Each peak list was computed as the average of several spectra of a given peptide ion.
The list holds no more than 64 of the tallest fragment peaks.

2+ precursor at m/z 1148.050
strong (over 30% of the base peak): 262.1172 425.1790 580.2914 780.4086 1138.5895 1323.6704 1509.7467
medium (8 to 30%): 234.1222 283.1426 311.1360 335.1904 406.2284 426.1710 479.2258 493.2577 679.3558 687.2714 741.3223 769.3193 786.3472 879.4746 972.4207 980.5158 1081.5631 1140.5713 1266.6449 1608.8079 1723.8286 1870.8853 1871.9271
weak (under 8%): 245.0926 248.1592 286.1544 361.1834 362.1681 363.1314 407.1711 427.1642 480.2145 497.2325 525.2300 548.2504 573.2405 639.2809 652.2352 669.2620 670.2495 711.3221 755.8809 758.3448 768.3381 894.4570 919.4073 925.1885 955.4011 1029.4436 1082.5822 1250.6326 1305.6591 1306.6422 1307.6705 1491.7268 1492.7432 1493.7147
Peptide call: NFYFDVWGQGTTVTVSSASTK
P(correct): 99%
Modified residues: none; Theoretical neutral mass: 2294.0855 Da; Backbone bonds with an ion: 18 of 20
Fragment assignments: a2 = 234.12, b2-17 = 245.09, y2 = 248.16, b2 = 262.12, int(FY-28) = 283.14, int(VW) = 286.15, int(FY) = 311.14, y3 = 335.19, int(FDV) = 362.17, y4 = 406.23, b3-18 = 407.17, b3 = 425.18, y5 = 493.26, int(YFDV) = 525.23, int(FDVW) = 548.25, y6 = 580.29, b5-18 = 669.26, b5-17 = 670.25, y7 = 679.36, b5 = 687.27, a6 = 758.34, b6-18 = 768.34, b6-17 = 769.32, y8 = 780.41, b6 = 786.35, y9 = 879.47, b7-17 = 955.40, b7 = 972.42, y10 = 980.52, b8 = 1029.44, y11 = 1081.56, y11 iso1 = 1082.58, y12 = 1138.59, y13 = 1266.64, y14-18 = 1305.66, y14-17 = 1306.64, y14 = 1323.67, y15-18 = 1491.73, y15-18 iso1 = 1492.74, y15 = 1509.75, y16 = 1608.81, y17 = 1723.83, y18 = 1870.89

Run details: MS/MS fragmentation: HCD.